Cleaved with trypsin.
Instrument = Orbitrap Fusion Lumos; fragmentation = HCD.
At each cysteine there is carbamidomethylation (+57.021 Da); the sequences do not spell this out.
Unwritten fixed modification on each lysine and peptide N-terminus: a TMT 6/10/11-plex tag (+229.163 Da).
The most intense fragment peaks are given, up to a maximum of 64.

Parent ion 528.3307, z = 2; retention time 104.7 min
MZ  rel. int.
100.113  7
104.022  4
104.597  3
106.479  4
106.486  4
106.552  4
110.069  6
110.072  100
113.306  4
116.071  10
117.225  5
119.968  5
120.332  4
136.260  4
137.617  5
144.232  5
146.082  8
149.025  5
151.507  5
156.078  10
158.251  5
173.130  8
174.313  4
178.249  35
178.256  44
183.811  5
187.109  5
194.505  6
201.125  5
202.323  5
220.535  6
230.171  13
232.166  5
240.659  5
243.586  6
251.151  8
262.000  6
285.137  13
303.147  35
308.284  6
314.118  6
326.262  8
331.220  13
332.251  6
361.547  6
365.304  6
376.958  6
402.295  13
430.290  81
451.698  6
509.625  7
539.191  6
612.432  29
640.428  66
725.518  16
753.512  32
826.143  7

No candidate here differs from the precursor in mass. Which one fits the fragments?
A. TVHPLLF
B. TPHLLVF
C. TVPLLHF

C
Matches among the b and y ions: 2 for A, 1 for B and 5 for C.

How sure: 85%
What each peak is: 110.072 (imm(H)), 230.171 (intact tag), 251.151 (internal LH), 285.137 (y2-H2O), 303.147 (y2), 331.220 (b1), 402.295 (a2), 430.290 (b2), 612.432 (a4), 640.428 (b4), 725.518 (a5), 753.512 (b5)